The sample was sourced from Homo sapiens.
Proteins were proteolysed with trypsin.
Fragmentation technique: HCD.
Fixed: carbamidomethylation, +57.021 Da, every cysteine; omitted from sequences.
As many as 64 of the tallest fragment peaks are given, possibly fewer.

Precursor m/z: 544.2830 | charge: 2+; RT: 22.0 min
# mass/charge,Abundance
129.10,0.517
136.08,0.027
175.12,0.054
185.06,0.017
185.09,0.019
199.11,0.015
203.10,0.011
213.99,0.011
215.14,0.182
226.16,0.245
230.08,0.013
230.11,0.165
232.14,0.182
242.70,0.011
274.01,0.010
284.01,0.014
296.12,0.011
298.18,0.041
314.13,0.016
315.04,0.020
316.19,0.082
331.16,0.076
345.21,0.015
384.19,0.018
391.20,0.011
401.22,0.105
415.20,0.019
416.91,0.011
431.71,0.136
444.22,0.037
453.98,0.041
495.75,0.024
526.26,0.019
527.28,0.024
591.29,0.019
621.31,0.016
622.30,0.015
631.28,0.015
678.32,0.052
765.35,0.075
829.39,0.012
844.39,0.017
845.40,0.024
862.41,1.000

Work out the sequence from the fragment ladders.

A neutral mass of 1086.551 Da follows from the precursor at m/z 544.2830 with charge 2+.

y ladder, starting at 19.018 for water plus a proton, read from the C-terminus:
y1 175.12: +156.10 = R
y2 232.14: +57.02 = G
y4 444.22: +212.08 = a gap, perhaps D + P
y5 591.29: +147.07 = F
y6 678.32: +87.03 = S
y7 765.35: +87.03 = S
y8 862.41: +97.06 = P
Remainder from the last y ion to MH+: 225.15 = a gap, perhaps K + P

Together the steps give <gap 225.15>PSSF<gap 212.08>GR, with each open stretch written as its mass.

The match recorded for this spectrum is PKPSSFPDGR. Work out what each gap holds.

225.15 = PK (calculated 225.148)
212.08 = PD (calculated 212.080)
Total: 1086.546 Da calculated, 1086.551 Da from the precursor.

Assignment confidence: 99%
Annotated peaks: y(1) (175.12), int PS (185.09), b(2) (226.16), y(2) (232.14), y(8)^2+ (431.71), y(4) (444.22), y(9)^2+ (495.75), y(5) (591.29), int PSSFPD (631.28), y(6) (678.32), y(7) (765.35), y(8)-18 (844.39), y(8) (862.41)